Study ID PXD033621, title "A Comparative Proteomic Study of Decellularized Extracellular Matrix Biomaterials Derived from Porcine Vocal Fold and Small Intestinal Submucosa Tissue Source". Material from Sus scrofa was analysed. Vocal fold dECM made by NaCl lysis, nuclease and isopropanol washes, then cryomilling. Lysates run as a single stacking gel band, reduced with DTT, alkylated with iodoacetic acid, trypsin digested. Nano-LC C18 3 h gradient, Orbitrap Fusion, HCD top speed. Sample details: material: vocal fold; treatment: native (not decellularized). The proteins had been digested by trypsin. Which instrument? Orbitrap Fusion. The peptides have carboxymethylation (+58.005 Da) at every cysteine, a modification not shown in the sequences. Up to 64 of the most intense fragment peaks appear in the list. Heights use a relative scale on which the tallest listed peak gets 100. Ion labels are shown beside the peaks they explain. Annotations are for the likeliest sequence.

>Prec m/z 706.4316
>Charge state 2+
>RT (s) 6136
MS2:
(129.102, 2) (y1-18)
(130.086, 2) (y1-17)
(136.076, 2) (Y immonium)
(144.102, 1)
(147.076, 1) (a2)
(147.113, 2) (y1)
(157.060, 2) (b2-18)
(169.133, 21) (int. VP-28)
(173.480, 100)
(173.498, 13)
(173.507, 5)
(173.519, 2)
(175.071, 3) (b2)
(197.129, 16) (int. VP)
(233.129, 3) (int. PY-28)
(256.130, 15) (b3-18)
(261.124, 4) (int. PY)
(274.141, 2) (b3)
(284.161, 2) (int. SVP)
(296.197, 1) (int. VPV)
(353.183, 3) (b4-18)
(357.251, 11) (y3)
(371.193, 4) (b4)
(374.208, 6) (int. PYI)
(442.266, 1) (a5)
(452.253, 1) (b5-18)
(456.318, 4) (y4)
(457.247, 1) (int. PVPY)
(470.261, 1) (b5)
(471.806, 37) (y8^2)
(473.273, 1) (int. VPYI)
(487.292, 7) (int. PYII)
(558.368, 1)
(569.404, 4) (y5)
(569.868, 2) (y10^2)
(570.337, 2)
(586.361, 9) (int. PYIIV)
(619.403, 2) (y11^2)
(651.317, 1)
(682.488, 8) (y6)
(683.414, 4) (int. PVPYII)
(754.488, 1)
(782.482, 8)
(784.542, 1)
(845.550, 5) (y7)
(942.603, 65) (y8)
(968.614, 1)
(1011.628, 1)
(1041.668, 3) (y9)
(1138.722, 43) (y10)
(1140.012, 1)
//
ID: SSVPVPYIIVPLK
Posterior probability: 99%
Theoretical neutral mass: 1410.8486 Da
Share of listed intensity explained: 68%
Bonds covered: 10 of 12
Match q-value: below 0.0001
Precursor neutral mass: 1410.849 Da
Order not shown by the fragments: P11-L12